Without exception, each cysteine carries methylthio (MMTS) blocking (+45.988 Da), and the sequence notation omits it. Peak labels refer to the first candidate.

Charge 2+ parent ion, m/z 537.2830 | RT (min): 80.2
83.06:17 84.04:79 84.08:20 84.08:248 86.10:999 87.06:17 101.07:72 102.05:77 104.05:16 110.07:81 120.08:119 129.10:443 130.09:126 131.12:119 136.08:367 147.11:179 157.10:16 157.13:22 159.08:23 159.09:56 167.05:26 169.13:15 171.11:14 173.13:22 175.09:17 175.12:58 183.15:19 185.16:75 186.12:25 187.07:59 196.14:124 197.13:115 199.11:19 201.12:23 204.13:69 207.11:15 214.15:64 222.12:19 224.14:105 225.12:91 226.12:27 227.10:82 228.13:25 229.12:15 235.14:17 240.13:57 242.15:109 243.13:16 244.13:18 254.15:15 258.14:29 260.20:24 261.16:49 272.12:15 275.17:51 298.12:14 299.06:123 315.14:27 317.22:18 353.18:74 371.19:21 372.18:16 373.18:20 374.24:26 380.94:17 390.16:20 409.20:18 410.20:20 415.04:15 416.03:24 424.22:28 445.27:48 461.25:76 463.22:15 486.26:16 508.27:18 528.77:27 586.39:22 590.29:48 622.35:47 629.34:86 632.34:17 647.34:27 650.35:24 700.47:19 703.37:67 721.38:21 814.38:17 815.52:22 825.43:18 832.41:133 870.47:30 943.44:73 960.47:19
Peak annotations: y1+ +K (147.11), y2+ +Q (275.17), y3+ +W (461.25), y4+ +E (590.29), y5+ +L (703.37), y6+ +E (832.41), y7+ +Q (960.47), b2+ +IQ (242.15), b3+ +E (371.19), y1-H2O+ (129.10), y1-NH3+ (130.09), y2-NH3+ (258.14), y7-NH3+ (943.44), b2-H2O+ (224.14), b2-NH3+ (225.12), b3-H2O+ (353.18), a2+ (214.15), parent-NH3++ (528.77), internal-ELE (372.18), immonium E-H2O (84.04), immonium K-NH3 (84.08), immonium L/I (86.10), immonium Q (101.07), immonium E (102.05), immonium W (159.09)
Candidate: IQELEWQK
Match confidence: 99%
Alternative assignments: n/a
Mods: none | Elemental formula: C49H76N12O15 | Matched intensity: 55% | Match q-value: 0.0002 | Taxon: Saccharomyces cerevisiae | Observed mass: 1072.551 Da

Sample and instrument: This sample is of Saccharomyces cerevisiae origin. The sample: material: whole cell lysate, affinity pulldown eluate; medium: YPD; time: mid-exponential phase. The proteins had been digested by trypsin. MS instrument: Q Exactive.